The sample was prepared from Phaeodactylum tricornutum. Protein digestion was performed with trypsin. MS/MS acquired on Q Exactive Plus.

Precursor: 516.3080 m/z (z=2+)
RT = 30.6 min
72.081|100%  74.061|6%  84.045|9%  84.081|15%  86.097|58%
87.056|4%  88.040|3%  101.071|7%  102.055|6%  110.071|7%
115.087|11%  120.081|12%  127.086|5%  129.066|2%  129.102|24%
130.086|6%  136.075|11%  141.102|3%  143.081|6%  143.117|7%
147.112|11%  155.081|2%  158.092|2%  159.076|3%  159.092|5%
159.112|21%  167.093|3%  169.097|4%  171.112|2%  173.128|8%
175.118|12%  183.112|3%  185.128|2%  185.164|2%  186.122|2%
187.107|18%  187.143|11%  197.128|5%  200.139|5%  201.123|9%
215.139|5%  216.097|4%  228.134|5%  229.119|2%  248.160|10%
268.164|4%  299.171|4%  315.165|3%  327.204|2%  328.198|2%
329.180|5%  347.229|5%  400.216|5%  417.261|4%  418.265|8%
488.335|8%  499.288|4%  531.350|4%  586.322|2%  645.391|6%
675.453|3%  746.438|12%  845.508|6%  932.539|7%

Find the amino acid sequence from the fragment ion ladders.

Precursor (2+) at m/z 516.3080: neutral mass 1030.601 Da.

Starting from water plus a proton (19.018), the y series reads from the C-terminus:
y1 147.112: +128.094 = K
y2 248.160: +101.048 = T
y3 347.229: +99.069 = V
y4 418.265: +71.036 = A
y5 531.350: +113.085 = L/I
y6 645.391: +114.041 = N
y7 746.438: +101.047 = T
y8 845.508: +99.070 = V
y9 932.539: +87.031 = S
From the last y ion to the intact peptide (MH+): 99.07 = V

Result: VSVTNIAVTK, 1030.602 Da (calculated). The ladders do not distinguish L from I.

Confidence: near certain, 99%
Peak labels: y1+ = 147.112, y2+ = 248.160, y3+ = 347.229, y4+ = 418.265, y5+ = 531.350, y6+ = 645.391, y7+ = 746.438, y8+ = 845.508, y9+ = 932.539, b2+ = 187.107, y1-H2O+ = 129.102, y1-NH3+ = 130.086, b2-H2O+ = 169.097, b3-H2O+ = 268.164, a2+ = 159.112, int AV-CO = 143.117, int AV = 171.112, int VT-CO = 173.128, int VT-H2O = 183.112, int IA = 185.128, int NI-CO = 200.139, int VT = 201.123, int TN = 216.097, int NI = 228.134, int NIA = 299.171, int VTN = 315.165, int TNI = 329.180, int TNIA = 400.216, immonium V = 72.081, immonium T = 74.061, immonium K-NH3 = 84.081, immonium L/I = 86.097, immonium N = 87.056